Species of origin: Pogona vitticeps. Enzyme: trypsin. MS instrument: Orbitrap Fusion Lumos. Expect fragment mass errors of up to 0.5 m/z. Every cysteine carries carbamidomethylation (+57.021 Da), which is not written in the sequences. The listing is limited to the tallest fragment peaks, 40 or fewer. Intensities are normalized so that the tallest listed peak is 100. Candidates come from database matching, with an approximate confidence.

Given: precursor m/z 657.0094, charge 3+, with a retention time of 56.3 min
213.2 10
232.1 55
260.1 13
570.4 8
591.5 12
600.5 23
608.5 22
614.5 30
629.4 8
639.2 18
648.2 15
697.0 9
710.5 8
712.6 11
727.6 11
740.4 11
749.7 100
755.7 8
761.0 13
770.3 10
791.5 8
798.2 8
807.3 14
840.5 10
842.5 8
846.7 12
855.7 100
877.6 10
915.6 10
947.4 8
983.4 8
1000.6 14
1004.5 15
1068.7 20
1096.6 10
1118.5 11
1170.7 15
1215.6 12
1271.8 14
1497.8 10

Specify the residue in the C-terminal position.
That is lysine (K).

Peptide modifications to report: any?
No, none.

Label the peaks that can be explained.
  614.5 y5
  727.6 y6
  840.5 y7
  1000.6 y8
  1170.7 y10
  1271.8 y11
  1497.8 y13
  749.7 y13^2
  807.3 y14^2
  855.7 y15^2
  260.1 b2
  710.5 y6-NH3
  740.4 y13-H2O^2
  232.1 a2

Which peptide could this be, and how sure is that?
* CVPDPETGLCLLPLKEK - almost certain

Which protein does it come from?
Plectin isoform X1 (PLEC, A0A6J0ULI9), residues 4264 to 4280.

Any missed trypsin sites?
1: after K15.

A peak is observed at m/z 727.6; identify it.
The peak at m/z 727.6 is y6: the last 6 residues (LPLKEK), charge 1+.

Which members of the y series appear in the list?
y5, y6, y7, y8, y10, y11, y13, y14 and y15.